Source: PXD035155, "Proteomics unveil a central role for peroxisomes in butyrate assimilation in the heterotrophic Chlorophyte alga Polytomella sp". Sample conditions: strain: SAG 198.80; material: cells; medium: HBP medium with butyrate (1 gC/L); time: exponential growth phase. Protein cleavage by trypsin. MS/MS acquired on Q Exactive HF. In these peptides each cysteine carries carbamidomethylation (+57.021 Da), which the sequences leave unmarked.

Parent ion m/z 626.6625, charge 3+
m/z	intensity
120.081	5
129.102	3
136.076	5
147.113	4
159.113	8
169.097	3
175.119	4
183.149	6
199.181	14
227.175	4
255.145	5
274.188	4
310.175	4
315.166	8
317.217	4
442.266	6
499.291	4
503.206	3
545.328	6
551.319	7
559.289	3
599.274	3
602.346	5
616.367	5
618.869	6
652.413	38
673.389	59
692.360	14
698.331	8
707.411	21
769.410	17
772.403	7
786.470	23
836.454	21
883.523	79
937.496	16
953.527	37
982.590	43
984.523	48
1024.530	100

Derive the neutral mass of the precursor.
1876.966 Da [(m/z − 1.00728) × 3].

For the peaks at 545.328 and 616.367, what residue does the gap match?
A gap of 71.039 fits alanine (A), residue mass 71.037.

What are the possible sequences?
SVQMIM[Oxidation]TSTPIGAVEGLK
Confidence: 0.95
Lower-ranked matches: -

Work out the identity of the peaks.
129.102 -> y1-H2O, 147.113 -> y1, 159.113 -> y3²⁺, 169.097 -> b2-H2O, 315.166 -> b3, 317.217 -> y3, 442.266 -> y9²⁺, 545.328 -> y5, 559.289 -> b5, 616.367 -> y6, 673.389 -> y7, 786.470 -> y8, 883.523 -> y9

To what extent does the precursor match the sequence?
The calculated value is m/z 626.6619, and the resulting error is +1.0 ppm.

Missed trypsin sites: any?
The peptide contains none.

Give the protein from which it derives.
3-hydroxyacyl-CoA dehydrogenase (PPAR00522_LOCUS4198, A0A7S0UTE4, Polytomella parva), residues 156 to 173.

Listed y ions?
y1, y3, y5, y6, y7, y8 and y9.